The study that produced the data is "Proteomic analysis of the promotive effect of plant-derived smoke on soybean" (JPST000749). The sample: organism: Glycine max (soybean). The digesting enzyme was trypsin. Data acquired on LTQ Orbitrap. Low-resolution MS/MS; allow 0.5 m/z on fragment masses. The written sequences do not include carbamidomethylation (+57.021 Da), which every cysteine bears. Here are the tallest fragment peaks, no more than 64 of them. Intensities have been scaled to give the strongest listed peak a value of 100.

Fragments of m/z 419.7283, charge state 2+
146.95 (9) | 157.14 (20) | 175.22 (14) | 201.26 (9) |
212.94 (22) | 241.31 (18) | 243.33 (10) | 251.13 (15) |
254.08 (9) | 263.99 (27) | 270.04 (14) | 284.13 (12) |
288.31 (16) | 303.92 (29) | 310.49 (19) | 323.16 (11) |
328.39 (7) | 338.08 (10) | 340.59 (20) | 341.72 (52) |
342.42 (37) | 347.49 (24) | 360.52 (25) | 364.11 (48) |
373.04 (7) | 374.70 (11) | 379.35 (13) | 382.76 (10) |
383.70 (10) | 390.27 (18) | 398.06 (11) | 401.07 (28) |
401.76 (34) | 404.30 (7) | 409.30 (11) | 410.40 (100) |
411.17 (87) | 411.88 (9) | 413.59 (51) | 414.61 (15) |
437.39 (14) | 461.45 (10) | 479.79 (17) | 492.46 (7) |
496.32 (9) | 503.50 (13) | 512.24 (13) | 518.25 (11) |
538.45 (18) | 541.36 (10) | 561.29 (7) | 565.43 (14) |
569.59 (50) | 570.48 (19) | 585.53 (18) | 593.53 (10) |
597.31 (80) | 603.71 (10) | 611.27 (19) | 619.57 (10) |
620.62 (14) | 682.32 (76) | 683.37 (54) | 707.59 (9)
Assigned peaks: -
Candidate: unidentified